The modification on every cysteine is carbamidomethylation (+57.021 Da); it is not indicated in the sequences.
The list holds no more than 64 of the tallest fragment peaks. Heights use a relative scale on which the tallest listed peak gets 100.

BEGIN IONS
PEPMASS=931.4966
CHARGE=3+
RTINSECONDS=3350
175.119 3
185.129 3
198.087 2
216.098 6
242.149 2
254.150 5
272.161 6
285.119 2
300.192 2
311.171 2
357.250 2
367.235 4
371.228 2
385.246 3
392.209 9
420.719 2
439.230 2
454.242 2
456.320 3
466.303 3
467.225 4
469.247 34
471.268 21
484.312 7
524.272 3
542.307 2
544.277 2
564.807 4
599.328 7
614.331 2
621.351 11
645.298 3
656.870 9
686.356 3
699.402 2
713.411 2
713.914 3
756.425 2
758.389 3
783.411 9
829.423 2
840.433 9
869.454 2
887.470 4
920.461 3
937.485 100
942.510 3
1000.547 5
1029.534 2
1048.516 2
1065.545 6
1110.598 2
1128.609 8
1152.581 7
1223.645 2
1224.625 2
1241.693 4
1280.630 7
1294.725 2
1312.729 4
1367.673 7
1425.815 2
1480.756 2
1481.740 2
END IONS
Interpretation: LASLVSQGMIQLALSGASQPGPSGAPAQR (confidence 0.99)
Modifications: none | Precursor error: +1.0 ppm | Protein match: Reticulophagy regulator 3 (RETREG3, Q86VR2) | Neutral mass: 2791.468 Da
Interpreted peaks: 175.119 y1; 471.268 y4; 542.307 y5; 599.328 y6; 686.356 y7; 783.411 y8; 392.209 y8++; 840.433 y9; 420.719 y9++; 937.485 y10; 469.247 y10++; 1065.545 y11; 1152.581 y12; 1280.630 y14; 1367.673 y15; 1480.756 y16; 185.129 b2; 272.161 b3; 385.246 b4; 484.312 b5; 699.402 b7; 756.425 b8; 887.470 b9; 1000.547 b10; 1128.609 b11; 1241.693 b12; 1312.729 b13; 1425.815 b14; 454.242 y4-NH3; 920.461 y10-NH3; 1048.516 y11-NH3; 524.272 y11-H2O++; 254.150 b3-H2O; 367.235 b4-H2O; 466.303 b5-H2O; 869.454 b9-H2O; 1110.598 b11-H2O; 1294.725 b13-H2O; 357.250 a4; 456.320 a5; 198.087 int SQ-H2O; 216.098 int SQ; 242.149 int IQ; 300.192 int SLV; 371.228 int ASLV; 467.225 int PGPSGA

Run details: Sample organism: Homo sapiens. The data were collected using HCD fragmentation.